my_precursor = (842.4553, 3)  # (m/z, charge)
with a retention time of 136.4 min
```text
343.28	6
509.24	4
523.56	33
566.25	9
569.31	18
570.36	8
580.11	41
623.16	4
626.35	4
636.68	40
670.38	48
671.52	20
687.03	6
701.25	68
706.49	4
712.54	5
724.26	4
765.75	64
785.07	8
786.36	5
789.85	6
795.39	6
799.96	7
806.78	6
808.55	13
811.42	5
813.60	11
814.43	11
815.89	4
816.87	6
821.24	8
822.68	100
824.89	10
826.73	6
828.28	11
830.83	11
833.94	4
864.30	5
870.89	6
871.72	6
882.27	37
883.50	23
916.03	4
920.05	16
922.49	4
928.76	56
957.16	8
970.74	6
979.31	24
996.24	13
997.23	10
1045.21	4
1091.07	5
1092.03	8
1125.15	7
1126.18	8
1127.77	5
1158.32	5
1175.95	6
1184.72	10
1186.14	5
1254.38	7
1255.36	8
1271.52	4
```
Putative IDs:
  (+229.16)-DK(+229.16)LTELLEENPDTPEAPR - 99%
Modified residues: a TMT 6/10/11-plex tag on the N-terminus and a TMT 6/10/11-plex tag on K2; Molecular formula: C104[13C]8H183N25[15N]2O38; Calculated monoisotopic mass: 2524.3426 Da; From protein: Dystonin (DST, Q03001); Protein positions: 4577-4594; Taxon: Homo sapiens; Observed mass: 2524.344 Da; Residues whose order the peaks leave open: K2-E5, P14-E15, P17-R18
What each peak is: 822.68 (b(10)++) | 701.25 (b(8)++) | 765.75 (b(9)++) | 928.76 (b(12)++) | 670.38 (y(6)+) | 580.11 (b(6)++) | 636.68 (b(7)++) | 882.27 (y(8)+) | 523.56 (b(5)++) | 979.31 (b(13)++ or y(9)-NH3+) | 671.52 (y(6)+ isotope) | 569.31 (y(5)+) | 996.24 (y(9)+) | 813.60 (b(10)-H2O++) | 997.23 (y(9)+ isotope) | 570.36 (y(5)+ isotope) | 1092.03 (b(15)++) | 1254.38 (y(11)+) | 343.28 (y(3)+) | 870.89 (b(11)++) | 1091.07 (y(17)++) | 1127.77 (b(16)++) | 864.30 (y(8)-H2O+)

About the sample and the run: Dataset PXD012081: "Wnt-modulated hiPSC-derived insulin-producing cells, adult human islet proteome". Organism(s): Homo sapiens. Recorded for this sample: run type: fraction series; material: hiPSC-derived pancreatic endocrine cells and adult pancreatic islets (mixed in TMT pool); extract: basic pH reversed-phase peptide fraction. Proteins were cut into peptides with trypsin. Acquisition: CID on Orbitrap Fusion. Low-resolution MS/MS; allow 0.5 m/z on fragment masses.